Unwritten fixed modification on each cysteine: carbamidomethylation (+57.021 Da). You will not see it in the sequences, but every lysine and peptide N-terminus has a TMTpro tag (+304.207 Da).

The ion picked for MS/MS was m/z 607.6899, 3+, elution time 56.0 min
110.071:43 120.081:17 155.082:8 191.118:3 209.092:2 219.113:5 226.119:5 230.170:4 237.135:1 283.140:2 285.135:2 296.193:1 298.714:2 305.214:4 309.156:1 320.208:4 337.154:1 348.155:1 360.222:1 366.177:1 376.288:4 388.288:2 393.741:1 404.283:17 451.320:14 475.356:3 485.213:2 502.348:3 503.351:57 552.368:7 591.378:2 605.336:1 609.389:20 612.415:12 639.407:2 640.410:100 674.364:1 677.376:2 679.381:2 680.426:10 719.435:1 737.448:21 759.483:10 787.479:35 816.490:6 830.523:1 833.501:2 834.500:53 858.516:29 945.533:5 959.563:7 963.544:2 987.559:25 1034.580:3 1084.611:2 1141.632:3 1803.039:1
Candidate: VVHFAEPGAGTK (very high, 99%)
Chemical formula: C71[13C]14H135N17[15N]4O22 | Precursor mass error: +2.0 ppm | Intensity explained: 94% | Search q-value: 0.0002 | Species: Rattus norvegicus | Residues the ladder does not order: none
Peaks accounted for:
* 110.071 = imm H
* 120.081 = imm F
* 155.082 = int PG
* 191.118 = int FA-CO
* 219.113 = int FA
* 226.119 = int PGA
* 237.135 = int VH
* 283.140 = int PGAG
* 285.135 = int HF
* 296.193 = y3-H2O²⁺
* 305.214 = whole tag
* 348.155 = int FAE
* 360.222 = y5-H2O²⁺
* 376.288 = a1
* 404.283 = b1
* 451.320 = y1
* 475.356 = a2
* 485.213 = int HFAE
* 503.351 = b2
* 552.368 = y2
* 591.378 = y3-H2O
* 609.389 = y3
* 612.415 = a3
* 640.410 = b3
* 680.426 = y4
* 719.435 = y5-H2O
* 737.448 = y5
* 759.483 = a4
* 787.479 = b4
* 816.490 = y6-H2O
* 830.523 = a5
* 834.500 = y6
* 858.516 = b5
* 945.533 = y7-H2O
* 959.563 = a6
* 963.544 = y7
* 987.559 = b6
* 1034.580 = y8
* 1084.611 = b7
* 1141.632 = b8

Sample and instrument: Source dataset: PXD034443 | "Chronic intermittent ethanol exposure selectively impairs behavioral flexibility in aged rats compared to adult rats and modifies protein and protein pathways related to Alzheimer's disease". Sample origin: Rattus norvegicus. Sample details: material: hippocampus; time: young adult (8 weeks old at start); tmt mix: ethanol gavage and water gavage rats; fraction: 9. The digest was prepared with trypsin. The instrument used was Q Exactive HF.